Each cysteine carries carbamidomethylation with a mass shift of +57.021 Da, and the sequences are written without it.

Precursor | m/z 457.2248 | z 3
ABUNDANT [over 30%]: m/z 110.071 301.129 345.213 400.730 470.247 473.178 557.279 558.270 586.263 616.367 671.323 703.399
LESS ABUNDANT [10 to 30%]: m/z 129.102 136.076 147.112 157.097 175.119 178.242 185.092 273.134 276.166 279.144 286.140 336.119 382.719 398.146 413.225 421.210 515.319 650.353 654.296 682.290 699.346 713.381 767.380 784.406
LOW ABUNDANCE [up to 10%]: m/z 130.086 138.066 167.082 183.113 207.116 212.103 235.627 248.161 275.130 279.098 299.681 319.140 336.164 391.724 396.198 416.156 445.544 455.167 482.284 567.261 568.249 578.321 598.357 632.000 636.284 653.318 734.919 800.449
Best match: HYDGLLNSGHTR 0.99
Mods: none; Error: -0.6 ppm; Bond coverage: 10 of 11; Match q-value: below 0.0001; Residues whose order the peaks leave open: H1-Y2
Assignments: imm. H at 110.07; imm. Y at 136.08; y1 at 175.12; y3²⁺ at 207.12; y4²⁺ at 235.63; a2 at 273.13; y2 at 276.17; YD internal at 279.10; y5²⁺ at 279.14; DGL internal at 286.14; b2 at 301.13; YDG internal at 336.12; y6²⁺ at 336.16; y3-NH3 at 396.20; b3-H2O at 398.15; y3 at 413.23; b3 at 416.16; b4-H2O at 455.17; y4 at 470.25; b4 at 473.18; y5 at 557.28; a5 at 558.27; b5-H2O at 568.25; b5 at 586.26; y6-H2O at 653.32; y6-NH3 at 654.30; y6 at 671.32; b6 at 699.35; y7-NH3 at 767.38; y7 at 784.41
Another precursor seems to contribute: GGPSTGLPTK (2+, m/z 457.75): y1 at 147.11; b3 at 212.10; y2 at 248.16; y3 at 345.21; y5 at 515.32; y6 at 616.37; y7 at 703.40; y8 at 800.45

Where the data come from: The sample under study is from Prevotella intermedia ATCC 25611 = DSM 20706. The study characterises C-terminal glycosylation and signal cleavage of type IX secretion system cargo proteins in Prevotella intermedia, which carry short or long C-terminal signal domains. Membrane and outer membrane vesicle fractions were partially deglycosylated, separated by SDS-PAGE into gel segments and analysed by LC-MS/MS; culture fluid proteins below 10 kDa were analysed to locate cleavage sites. Sample conditions: strain: ATCC 25611; medium: brain-heart infusion and tryptic soy broth with hemin, vitamin K and cysteine; time: 24 h growth. Protein cleavage by trypsin. Source instrument: Orbitrap Fusion Lumos.